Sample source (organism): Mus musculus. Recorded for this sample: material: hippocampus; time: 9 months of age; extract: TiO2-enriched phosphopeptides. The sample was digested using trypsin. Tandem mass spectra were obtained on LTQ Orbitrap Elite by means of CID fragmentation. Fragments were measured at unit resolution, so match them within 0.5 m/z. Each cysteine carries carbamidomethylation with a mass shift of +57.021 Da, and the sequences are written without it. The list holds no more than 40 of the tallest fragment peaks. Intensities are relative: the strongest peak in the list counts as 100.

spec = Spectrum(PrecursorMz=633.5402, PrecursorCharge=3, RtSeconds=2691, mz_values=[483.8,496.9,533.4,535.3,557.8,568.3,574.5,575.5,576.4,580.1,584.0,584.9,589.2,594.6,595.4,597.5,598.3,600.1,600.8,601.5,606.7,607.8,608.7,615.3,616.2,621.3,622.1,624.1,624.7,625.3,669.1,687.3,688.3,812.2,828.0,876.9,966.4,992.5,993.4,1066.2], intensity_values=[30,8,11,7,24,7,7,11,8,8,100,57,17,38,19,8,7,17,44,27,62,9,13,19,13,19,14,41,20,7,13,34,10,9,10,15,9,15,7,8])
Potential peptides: {"EEEEGIS(ph)QESS(ph)EEEQ": "30%", "EEEEGIS(ph)QES(ph)SEEEQ": "25%"}
Localization is not certain.
Measured neutral mass: 1897.599 Da
What each peak is (first sequence): 600.8: precursor-H3PO4(3+); 687.3: b6; 600.1: b10(2+); 876.9: b14(2+); 828.0: b14-H3PO4(2+); 688.3: b6+i; 812.2: b13(2+)